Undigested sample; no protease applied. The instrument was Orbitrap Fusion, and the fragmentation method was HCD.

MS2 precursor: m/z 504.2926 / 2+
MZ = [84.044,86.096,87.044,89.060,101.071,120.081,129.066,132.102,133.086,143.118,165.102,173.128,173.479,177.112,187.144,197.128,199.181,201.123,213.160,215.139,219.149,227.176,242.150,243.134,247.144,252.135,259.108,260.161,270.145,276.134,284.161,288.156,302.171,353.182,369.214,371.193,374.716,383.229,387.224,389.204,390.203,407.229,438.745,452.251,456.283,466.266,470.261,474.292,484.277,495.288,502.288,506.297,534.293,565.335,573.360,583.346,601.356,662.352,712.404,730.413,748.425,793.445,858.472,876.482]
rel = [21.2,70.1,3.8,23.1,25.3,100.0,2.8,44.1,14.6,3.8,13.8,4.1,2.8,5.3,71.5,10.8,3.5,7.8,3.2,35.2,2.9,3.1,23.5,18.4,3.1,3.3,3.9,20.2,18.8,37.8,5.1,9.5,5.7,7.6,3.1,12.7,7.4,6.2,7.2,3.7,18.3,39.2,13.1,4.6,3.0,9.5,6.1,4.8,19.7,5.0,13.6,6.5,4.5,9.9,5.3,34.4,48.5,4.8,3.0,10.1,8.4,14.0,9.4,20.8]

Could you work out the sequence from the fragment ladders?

A precursor at m/z 504.2926 with charge 2+ means a neutral mass of 1006.571 Da.

The y ladder begins at 19.018 (water plus a proton) and is read from the C-terminus:
y1 132.102: +113.084 = L/I
y2 260.161: +128.059 = Q
y3 407.229: +147.068 = F
y4 506.297: +99.068 = V
y(n) 793.445: +287.148 = maybe M + R; order not shown
From the final y ion to the whole peptide (MH+): 214.13 = maybe L/I + T; order not shown

b ladder, starting at 1.007 for a proton, read from the N-terminus:
b2 215.139: +214.132 = maybe L/I + T; order not shown
b3 302.171: +87.032 = S
b4 389.204: +87.033 = S
b5 502.288: +113.084 = L/I
b6 601.356: +99.068 = V
b7 748.425: +147.069 = F
b8 876.482: +128.057 = Q
End of the b ladder to MH+ - H2O: 113.09 = L/I

So far the sequence reads [214.132 Da]SSLVFQL, with masses in place of the unread parts. L stands for leucine or isoleucine, which have the same mass.

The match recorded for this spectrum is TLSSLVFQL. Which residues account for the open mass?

Gap 214.132 -> TL (214.132)
Total: 1006.570 Da calculated, 1006.571 Da from the precursor.

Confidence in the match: 99%
Fragment matches: Imm-F 120.081; a(2)+ 187.144; Imm-L/I 86.096; b(6)+ 601.356; y(1)+ 132.102; y(3)+ 407.229; FQ internal 276.134; b(2)+ 215.139; b(6)-H2O+ 583.346; Imm-Q 101.071; y(2)-H2O+ 242.150; Imm-Q-NH3 84.044; b(8)+ 876.482; y(2)+ 260.161; b(5)-H2O+ 484.277; LSS-H2O internal 270.145; y(2)-NH3+ 243.134; y(3)-NH3+ 390.203; y(7)+ 793.445; b(5)+ 502.288; b(4)-H2O+ 371.193; b(2)-H2O+ 197.128; b(7)-H2O+ 730.413; LSS internal 288.156; b(8)-H2O+ 858.472; b(7)+ 748.425; LS internal 201.123; SSLV internal 387.224; y(4)+ 506.297; b(3)+ 302.171; a(6)+ 573.360; b(3)-H2O+ 284.161; parent-H2O++ 495.288; a(5)+ 474.292; LS-CO internal 173.128; b(4)+ 389.204; LV internal 213.160; VF internal 247.144; VF-CO internal 219.149